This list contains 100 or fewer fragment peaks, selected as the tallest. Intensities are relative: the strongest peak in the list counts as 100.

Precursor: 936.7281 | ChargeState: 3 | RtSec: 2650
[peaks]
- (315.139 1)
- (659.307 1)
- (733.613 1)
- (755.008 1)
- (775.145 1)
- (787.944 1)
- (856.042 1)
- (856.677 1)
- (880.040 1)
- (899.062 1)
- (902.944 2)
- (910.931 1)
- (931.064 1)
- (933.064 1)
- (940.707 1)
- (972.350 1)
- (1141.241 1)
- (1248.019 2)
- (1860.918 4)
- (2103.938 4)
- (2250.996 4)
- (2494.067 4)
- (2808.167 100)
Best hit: DGAAY[Phospho]FY[Phospho]GPIFIHPEETEHEPTK (tentative)
Precursor neutral mass: 2807.162 Da
Peak assignments:
* 931.06 = precursor-NH3+++
* 1860.92 = y16+
* 2103.94 = y17+
* 2251.00 = y18+
* 2494.07 = y19+
* 2808.17 = precursor+

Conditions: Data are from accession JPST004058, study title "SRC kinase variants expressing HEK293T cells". Source species: Homo sapiens. Digested with trypsin.